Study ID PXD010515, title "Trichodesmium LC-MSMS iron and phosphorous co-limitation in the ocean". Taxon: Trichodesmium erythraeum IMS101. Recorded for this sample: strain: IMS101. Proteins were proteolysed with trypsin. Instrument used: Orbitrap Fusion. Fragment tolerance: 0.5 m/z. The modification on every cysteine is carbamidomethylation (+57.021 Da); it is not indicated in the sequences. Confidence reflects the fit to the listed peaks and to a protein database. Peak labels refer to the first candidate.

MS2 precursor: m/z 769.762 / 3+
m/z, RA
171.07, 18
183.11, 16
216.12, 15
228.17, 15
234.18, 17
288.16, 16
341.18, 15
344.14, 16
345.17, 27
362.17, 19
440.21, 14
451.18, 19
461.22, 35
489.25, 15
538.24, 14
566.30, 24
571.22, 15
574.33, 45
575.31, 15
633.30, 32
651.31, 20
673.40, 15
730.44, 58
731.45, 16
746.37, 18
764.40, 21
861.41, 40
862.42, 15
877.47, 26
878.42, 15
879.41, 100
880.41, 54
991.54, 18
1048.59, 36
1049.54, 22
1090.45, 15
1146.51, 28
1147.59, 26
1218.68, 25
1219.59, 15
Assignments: y2 (234.18), y3 (362.17), y4 (461.22), y5 (574.33), y6 (673.40), y7 (730.44), y8 (877.47), y9 (991.54), y10 (1048.59), y12 (1218.68), b4 (451.18), b5 (538.24), b6 (651.31), b7 (764.40), b8 (879.41), b8++ (440.21), b9++ (489.25), b11 (1146.51), y2-H2O (216.12), y3-H2O (344.14), y3-NH3 (345.17), b2-H2O (183.11), b6-H2O (633.30), b7-H2O (746.37), b8-H2O (861.41), y5 M+1 (575.31), y7 M+1 (731.45), b8-H2O M+1 (862.42), y8 M+1 (878.42), b8 M+1 (880.41), y10 M+1 (1049.54), y12 M+1 (1219.59)
Plausible peptides:
1. EALHSLIDPIGLGNFGVLVQSK [0.99]
Formula: C105H171N27O31; Calculated mass: 2306.2634 Da; Explained intensity: 85%; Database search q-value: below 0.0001; Protein's organism: Trichodesmium erythraeum; Order taken from the database: E1-H4, S21-K22